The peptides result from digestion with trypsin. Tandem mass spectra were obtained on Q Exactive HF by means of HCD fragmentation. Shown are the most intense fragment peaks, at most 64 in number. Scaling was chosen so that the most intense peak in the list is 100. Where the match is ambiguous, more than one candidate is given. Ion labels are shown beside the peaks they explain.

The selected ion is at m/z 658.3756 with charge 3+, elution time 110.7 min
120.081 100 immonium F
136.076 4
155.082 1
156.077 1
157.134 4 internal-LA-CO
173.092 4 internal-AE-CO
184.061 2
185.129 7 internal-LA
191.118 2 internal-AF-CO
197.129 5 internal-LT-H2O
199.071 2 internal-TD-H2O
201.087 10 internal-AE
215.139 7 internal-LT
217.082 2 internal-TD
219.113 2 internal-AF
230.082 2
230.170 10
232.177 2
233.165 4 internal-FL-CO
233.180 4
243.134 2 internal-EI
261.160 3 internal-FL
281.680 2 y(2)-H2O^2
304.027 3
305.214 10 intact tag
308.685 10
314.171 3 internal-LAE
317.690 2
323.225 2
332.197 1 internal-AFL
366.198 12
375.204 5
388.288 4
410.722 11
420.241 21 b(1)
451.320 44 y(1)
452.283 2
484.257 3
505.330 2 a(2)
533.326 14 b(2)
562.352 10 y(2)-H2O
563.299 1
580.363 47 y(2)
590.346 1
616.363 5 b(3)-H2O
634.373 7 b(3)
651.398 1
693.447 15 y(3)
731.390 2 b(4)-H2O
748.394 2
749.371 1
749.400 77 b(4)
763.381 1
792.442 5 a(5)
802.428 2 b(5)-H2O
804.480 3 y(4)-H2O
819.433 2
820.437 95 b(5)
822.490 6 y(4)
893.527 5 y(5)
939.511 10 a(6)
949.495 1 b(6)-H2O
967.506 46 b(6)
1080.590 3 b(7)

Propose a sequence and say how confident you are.
(+304.21)-DLTDAFLAEIEK(+304.21) [99%]